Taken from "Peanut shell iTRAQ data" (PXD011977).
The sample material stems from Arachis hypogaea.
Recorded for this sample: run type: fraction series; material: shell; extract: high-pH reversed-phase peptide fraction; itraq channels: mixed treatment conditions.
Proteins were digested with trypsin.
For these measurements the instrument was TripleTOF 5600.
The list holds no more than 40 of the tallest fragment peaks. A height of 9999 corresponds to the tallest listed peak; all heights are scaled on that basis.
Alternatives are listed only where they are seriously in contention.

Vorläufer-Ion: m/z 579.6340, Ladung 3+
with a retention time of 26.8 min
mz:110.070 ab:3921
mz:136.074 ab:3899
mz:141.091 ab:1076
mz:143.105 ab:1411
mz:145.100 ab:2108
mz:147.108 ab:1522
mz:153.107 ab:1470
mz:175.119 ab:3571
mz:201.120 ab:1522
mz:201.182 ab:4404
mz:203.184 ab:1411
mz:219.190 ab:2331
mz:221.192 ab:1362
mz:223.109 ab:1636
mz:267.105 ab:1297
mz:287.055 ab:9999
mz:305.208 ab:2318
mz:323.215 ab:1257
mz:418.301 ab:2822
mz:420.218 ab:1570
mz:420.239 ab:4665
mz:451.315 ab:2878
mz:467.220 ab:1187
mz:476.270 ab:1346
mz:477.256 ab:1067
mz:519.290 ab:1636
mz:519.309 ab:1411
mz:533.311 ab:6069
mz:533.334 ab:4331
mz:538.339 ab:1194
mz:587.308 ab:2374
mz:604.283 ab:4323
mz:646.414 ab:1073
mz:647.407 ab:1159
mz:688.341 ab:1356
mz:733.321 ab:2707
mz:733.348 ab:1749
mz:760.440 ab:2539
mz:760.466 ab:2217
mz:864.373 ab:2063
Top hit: (+304.21)-LDLNLMEHYER (confidence 99%)
PTMs: an iTRAQ 8-plex tag on the N-terminus
Calculated monoisotopic mass: 1735.8870 Da
Explained intensity: 33%
Bonds covered: 9 of 10
Stretches of unproven order: Y9-E10
Fragment annotation: H immonium 110.070, Y immonium 136.074, y1 175.119, b1 418.301, y3 467.220, b2 533.334, y4 604.283, b3 646.414, y5 733.321, b4 760.440, y6 864.373